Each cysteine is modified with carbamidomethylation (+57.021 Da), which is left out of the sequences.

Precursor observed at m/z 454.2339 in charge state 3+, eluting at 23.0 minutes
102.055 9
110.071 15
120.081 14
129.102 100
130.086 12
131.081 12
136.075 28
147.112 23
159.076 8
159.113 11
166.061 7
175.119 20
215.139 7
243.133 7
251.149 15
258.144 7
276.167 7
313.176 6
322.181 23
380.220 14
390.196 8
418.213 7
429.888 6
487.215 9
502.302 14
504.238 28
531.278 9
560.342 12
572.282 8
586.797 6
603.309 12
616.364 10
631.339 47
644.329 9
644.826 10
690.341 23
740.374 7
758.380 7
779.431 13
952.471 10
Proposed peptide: GTIHYVSVNNEK (0.99)
Calculated mass: 1359.6783 Da
From protein: Uncharacterized protein (100123179, A0A7M7G9G1)
Protein's organism: Nasonia vitripennis
Identified fragments:
129.102	y1-H2O
504.238	y4
136.075	Y immonium
690.341	y6
147.112	y1
110.071	H immonium
130.086	y1-NH3
603.309	y5
131.081	a2
952.471	y8
487.215	y4-NH3
102.055	E immonium
159.076	b2
390.196	y3
572.282	b5
740.374	b7-H2O
258.144	y2-H2O
758.380	b7

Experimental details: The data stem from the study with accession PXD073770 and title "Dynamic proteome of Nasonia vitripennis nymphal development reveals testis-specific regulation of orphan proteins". This one is from Nasonia vitripennis. Enzymatic digestion was performed using trypsin. Instrument used: Q Exactive HF.